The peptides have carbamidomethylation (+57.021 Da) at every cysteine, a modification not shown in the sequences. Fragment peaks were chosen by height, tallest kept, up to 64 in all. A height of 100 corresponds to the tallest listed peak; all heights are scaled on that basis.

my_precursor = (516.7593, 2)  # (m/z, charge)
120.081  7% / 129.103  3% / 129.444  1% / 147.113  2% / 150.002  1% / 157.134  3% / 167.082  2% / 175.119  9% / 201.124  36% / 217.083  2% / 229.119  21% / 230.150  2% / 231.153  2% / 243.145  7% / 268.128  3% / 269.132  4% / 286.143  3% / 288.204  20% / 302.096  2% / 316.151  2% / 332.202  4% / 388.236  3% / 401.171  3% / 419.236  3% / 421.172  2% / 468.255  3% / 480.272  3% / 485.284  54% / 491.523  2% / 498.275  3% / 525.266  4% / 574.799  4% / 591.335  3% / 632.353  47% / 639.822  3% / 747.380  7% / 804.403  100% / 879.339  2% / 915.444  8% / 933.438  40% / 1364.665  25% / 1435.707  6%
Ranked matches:
  VEGDFPGGVR (firm)
PTMs: none; Formula: C45H69N13O15; Precursor error: +0.4 ppm; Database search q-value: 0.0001; Precursor neutral mass: 1031.504 Da; Order taken from the database: G7-V9
Ions assigned:
120.081  7% Imm-F / 129.103  3% ? / 129.444  1% ? / 147.113  2% ? / 150.002  1% ? / 157.134  3% ? / 167.082  2% ? / 175.119  9% y1 / 201.124  36% a2 / 217.083  2% ? / 229.119  21% b2 / 230.150  2% ? / 231.153  2% ? / 243.145  7% y5 2+ / 268.128  3% b3-H2O / 269.132  4% ? / 286.143  3% b3 / 288.204  20% ? / 302.096  2% EGD internal / 316.151  2% ? / 332.202  4% ? / 388.236  3% y4 / 401.171  3% b4 / 419.236  3% ? / 421.172  2% ? / 468.255  3% y5-NH3 / 480.272  3% ? / 485.284  54% y5 / 491.523  2% ? / 498.275  3% ? / 525.266  4% ? / 574.799  4% ? / 591.335  3% ? / 632.353  47% y6 / 639.822  3% ? / 747.380  7% y7 / 804.403  100% y8 / 879.339  2% ? / 915.444  8% y9-H2O / 933.438  40% y9 / 1364.665  25% ? / 1435.707  6% ?

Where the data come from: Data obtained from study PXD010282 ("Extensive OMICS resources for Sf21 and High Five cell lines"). Species listed for the study: Spodoptera frugiperda and Trichoplusia ni. Conditions of this sample: strain: High Five; material: cells; extract: tryptic peptides, high pH reversed-phase prefractionated; method: MaxQuant Andromeda peak list, HCD FTMS. Proteins were cut into peptides with trypsin. These are deconvoluted peaks, so an ion of higher charge, the precursor included, can appear at its 1+ m/z.